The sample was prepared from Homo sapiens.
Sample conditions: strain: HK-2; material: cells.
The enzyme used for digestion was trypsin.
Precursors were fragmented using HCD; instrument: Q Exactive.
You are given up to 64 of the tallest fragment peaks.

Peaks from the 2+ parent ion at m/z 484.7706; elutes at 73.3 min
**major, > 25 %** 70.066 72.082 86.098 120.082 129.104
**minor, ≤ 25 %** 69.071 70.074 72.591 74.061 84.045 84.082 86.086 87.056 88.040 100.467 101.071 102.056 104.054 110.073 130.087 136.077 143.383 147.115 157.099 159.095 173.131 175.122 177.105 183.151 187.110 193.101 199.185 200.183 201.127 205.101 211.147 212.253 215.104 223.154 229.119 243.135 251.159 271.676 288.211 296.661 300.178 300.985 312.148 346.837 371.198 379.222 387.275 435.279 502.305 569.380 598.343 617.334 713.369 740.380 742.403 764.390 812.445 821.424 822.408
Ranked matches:
1. GVVDYFLR | 0.95
Modified residues: none | Mass error: +14.4 ppm | Intensity explained: 58% | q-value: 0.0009 | Protein: CTP synthase 1 (CTPS1, P17812) | Location: 261-268 | Organism: Homo sapiens | Cleavage: one end was not made by the enzyme | Order not fixed by the main ion series: G1-V2
Assignments: [(72.082, "immonium V"), (86.098, "immonium L/I"), (88.040, "immonium D"), (120.082, "immonium F"), (129.104, "a2+"), (136.077, "immonium Y"), (157.099, "b2+"), (175.122, "y1+"), (187.110, "int. VD-CO"), (215.104, "int. VD"), (288.211, "y2+"), (371.198, "b4+"), (435.279, "y3+"), (598.343, "y4+"), (713.369, "y5+"), (812.445, "y6+")]